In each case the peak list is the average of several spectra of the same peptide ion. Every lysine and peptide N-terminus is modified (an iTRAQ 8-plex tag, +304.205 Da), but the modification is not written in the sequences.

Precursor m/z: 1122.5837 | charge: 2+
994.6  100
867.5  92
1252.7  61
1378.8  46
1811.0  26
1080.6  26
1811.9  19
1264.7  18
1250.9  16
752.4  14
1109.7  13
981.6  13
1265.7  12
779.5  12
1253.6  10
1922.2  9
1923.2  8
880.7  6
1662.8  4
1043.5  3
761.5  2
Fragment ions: 994.6 -> y8, 867.5 -> b5, 1811.0 -> y16, 1811.9 -> y16 iso1, 1264.7 -> y11, 752.4 -> b4, 1265.7 -> y11 iso1, 1662.8 -> b13, 761.5 -> y6-NH3
Call: EGNFDLVGNN(deam)TPVFFIR (confidence 50%); or EGNFDLVGN(deam)NTPVFFIR (confidence 40%)
Protein match: Catalase-3 (CAT3, Q42547); Location: 130-146; Organism: Arabidopsis thaliana

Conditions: The sample was obtained from Arabidopsis thaliana. Ions fragmented via CID. Expect fragment mass errors of up to 0.5 m/z.